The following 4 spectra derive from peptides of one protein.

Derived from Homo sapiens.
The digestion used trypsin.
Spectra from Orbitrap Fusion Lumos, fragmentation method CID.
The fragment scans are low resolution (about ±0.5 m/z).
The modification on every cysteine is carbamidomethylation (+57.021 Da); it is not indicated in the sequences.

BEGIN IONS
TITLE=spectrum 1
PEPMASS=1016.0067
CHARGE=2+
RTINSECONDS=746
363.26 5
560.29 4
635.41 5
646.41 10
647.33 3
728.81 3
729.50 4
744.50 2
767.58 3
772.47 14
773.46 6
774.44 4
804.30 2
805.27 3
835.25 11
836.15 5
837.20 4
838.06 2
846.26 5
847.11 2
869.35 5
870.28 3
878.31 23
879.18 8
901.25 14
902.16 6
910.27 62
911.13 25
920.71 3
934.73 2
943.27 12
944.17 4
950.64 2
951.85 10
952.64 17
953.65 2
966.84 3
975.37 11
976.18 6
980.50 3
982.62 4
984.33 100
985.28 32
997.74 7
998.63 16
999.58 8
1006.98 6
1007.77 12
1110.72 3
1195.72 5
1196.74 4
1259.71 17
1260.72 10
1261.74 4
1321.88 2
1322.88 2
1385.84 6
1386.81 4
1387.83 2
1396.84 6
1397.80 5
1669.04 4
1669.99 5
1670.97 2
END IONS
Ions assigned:
- y3, 363.26
- y6, 646.41
- y11, 1259.71
- y12, 1396.84
- y13 2+, 767.58
- y16 2+, 910.27
- b6, 635.41
- b7, 772.47
- b9, 982.62
- b10, 1110.72
- b12, 1385.84
- b15, 1669.04
- b15 2+, 835.25
- b17 2+, 943.27
- y16-H2O 2+, 901.25
- a7, 744.50
- y6 M+1, 647.33
- b7 M+1, 773.46
- y11 M+1, 1260.72
- b12 M+1, 1386.81
- y12 M+1, 1397.80
Leading candidate: VLPGMHHPIQM[+15.9949]KPADSEK
ID confidence: 99%

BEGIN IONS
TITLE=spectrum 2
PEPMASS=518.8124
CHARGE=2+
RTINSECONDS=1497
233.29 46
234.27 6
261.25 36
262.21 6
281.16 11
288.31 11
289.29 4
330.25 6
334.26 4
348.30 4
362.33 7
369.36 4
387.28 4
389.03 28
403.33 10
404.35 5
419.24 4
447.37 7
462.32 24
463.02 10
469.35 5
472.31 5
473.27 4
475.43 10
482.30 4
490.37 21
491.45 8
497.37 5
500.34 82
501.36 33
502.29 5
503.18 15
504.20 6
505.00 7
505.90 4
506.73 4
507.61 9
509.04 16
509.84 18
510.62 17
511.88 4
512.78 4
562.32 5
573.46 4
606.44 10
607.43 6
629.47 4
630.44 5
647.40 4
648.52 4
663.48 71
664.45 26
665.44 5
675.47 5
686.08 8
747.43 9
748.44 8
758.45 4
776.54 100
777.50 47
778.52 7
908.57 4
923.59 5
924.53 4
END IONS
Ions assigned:
- y3, 362.33
- y4, 475.43
- y5, 606.44
- y6, 663.48
- y7, 776.54
- y7 2+, 389.03
- y8, 923.59
- y8 2+, 462.32
- b2, 261.25
- b5, 562.32
- b6, 675.47
- y7-H2O, 758.45
- a2, 233.29
- a4, 403.33
- p-H2O 2+, 509.84
- y6 M+1, 664.45
- y7 M+1, 777.50
Leading candidate: LFIGMISKK
ID confidence: 99%

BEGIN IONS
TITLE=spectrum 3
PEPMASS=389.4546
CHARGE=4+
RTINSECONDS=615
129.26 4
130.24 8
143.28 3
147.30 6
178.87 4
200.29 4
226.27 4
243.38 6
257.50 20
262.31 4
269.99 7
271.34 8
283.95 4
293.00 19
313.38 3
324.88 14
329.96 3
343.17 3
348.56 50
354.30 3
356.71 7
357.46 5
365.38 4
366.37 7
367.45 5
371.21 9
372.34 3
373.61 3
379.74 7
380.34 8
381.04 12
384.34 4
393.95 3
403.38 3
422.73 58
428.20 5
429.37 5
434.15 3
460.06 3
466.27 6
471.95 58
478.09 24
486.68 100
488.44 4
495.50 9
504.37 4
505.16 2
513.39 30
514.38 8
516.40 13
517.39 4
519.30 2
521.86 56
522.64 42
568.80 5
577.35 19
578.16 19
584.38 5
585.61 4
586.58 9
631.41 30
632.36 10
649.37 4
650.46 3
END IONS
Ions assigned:
- y8 2+, 486.68
- y8 3+, 324.88
- y9 2+, 521.86
- y9 3+, 348.56
- y10 2+, 586.58
- b2, 200.29
- b4, 384.34
- b5, 513.39
- b5 2+, 257.50
- b6, 584.38
- b6 2+, 293.00
- b12 2+, 631.41
- y10-H2O 2+, 577.35
- b5 M+1, 514.38
Leading candidate: KAALEAQNALHNM[+15.9949]K
ID confidence: 99%

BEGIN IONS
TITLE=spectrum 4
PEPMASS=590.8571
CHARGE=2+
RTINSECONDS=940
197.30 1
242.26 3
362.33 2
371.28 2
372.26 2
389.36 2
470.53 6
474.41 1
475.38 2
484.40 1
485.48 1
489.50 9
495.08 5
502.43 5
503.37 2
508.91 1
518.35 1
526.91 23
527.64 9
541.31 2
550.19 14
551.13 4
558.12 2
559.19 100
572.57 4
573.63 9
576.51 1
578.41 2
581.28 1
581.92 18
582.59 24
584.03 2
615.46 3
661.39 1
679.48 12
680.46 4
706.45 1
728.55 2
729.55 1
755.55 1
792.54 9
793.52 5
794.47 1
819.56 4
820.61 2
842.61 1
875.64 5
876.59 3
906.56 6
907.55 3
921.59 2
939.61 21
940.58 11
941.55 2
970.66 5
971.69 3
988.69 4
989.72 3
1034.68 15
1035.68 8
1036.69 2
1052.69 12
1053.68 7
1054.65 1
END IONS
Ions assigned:
- y3, 362.33
- y6, 679.48
- y7, 792.54
- y8, 939.61
- y8 2+, 470.53
- y9, 1052.69
- y9 2+, 526.91
- b2, 242.26
- b3, 389.36
- b4, 502.43
- b5, 559.19
- b7, 819.56
- b8, 906.56
- b9, 1034.68
- p-H2O 2+, 581.92
- b4 M+1, 503.37
- y6 M+1, 680.46
- y7 M+1, 793.52
- b7 M+1, 820.61
- b8 M+1, 907.55
- y8 M+1, 940.58
- y9 M+1, 1053.68
Leading candidate: KLFIGM[+15.9949]ISKK
ID confidence: 99%

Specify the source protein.
CUGBP Elav-like family member 1 (CELF1, Q92879).

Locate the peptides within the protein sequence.
KAALEAQNALHNMK (70-83), VLPGMHHPIQMKPADSEK (84-101), KLFIGMISKK (109-118), LFIGMISKK (110-118).

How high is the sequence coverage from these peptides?
The coverage comes to 42 of 486 residues, or 9%.